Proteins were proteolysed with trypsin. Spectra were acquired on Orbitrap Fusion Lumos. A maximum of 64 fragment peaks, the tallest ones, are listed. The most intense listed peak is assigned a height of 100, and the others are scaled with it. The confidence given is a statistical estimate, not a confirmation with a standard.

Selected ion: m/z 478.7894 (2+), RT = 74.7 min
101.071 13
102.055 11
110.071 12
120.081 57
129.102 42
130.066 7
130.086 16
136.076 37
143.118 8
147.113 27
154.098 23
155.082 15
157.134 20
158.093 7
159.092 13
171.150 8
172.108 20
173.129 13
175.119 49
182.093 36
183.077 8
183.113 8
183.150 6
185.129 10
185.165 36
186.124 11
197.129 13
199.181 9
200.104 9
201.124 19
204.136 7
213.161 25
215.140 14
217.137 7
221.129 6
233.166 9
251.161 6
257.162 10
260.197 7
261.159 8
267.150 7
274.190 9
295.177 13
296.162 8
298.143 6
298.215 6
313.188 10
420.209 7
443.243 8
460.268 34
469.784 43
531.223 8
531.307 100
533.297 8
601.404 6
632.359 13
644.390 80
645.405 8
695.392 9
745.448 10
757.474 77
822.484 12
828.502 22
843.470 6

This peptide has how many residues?
Residue count: 8.

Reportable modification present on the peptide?
The answer is no.

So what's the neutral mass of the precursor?
Taking the proton mass 1.00728 off the m/z and then multiplying by 2 gives 955.564 Da.

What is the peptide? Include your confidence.
QALLAWVR
Confidence: secure
Not ruled out: none in contention

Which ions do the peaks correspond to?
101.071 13 a1
102.055 11 unknown
110.071 12 unknown
120.081 57 unknown
129.102 42 unknown
130.066 7 unknown
130.086 16 unknown
136.076 37 unknown
143.118 8 unknown
147.113 27 unknown
154.098 23 unknown
155.082 15 unknown
157.134 20 int. AL-CO
158.093 7 y1-NH3
159.092 13 W immonium
171.150 8 unknown
172.108 20 a2
173.129 13 unknown
175.119 49 y1
182.093 36 b2-H2O
183.077 8 b2-NH3
183.113 8 unknown
183.150 6 unknown
185.129 10 int. AL
185.165 36 unknown
186.124 11 unknown
197.129 13 unknown
199.181 9 unknown
200.104 9 b2
201.124 19 unknown
204.136 7 unknown
213.161 25 unknown
215.140 14 unknown
217.137 7 unknown
221.129 6 unknown
233.166 9 unknown
251.161 6 unknown
257.162 10 y2-NH3
260.197 7 unknown
261.159 8 unknown
267.150 7 unknown
274.190 9 y2
295.177 13 b3-H2O
296.162 8 b3-NH3
298.143 6 unknown
298.215 6 int. ALL
313.188 10 b3
420.209 7 unknown
443.243 8 y3-NH3
460.268 34 y3
469.784 43 parent-H2O^2+
531.223 8 unknown
531.307 100 y4
533.297 8 unknown
601.404 6 unknown
632.359 13 unknown
644.390 80 y5
645.405 8 unknown
695.392 9 unknown
745.448 10 unknown
757.474 77 y6
822.484 12 unknown
828.502 22 unknown
843.470 6 unknown

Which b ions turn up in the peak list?
b2 and b3.